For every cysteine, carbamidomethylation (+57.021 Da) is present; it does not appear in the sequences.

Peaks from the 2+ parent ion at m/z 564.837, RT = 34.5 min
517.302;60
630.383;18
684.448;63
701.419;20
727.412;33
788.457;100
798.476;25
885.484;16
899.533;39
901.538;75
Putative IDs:
  NLISALPSSVK (99%)
Chemical formula: C50H89N13O16; Calculated monoisotopic mass: 1127.6550 Da; Matched intensity: 61%; Bonds covered: 5 of 10; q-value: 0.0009; Residues whose order the peaks leave open: N1-L2, P7-K11
Annotated peaks: 517.302 is y5, 630.383 is y6, 701.419 is y7, 788.457 is y8, 901.538 is y9

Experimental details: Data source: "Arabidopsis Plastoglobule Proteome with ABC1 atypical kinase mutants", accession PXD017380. The sample was taken from Arabidopsis thaliana. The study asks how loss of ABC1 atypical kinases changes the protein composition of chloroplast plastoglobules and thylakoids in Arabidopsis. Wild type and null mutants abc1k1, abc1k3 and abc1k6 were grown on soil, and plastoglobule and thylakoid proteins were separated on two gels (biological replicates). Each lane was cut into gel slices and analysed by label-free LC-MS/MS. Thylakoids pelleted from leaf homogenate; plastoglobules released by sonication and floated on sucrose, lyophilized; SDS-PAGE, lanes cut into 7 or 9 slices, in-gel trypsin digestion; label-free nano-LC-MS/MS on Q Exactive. Experimental condition: strain: Col-0; time: 2.5 weeks growth; medium: soil, 16 hour photoperiod. Peptides were generated by digestion with trypsin. Tandem mass spectra were obtained on Q Exactive.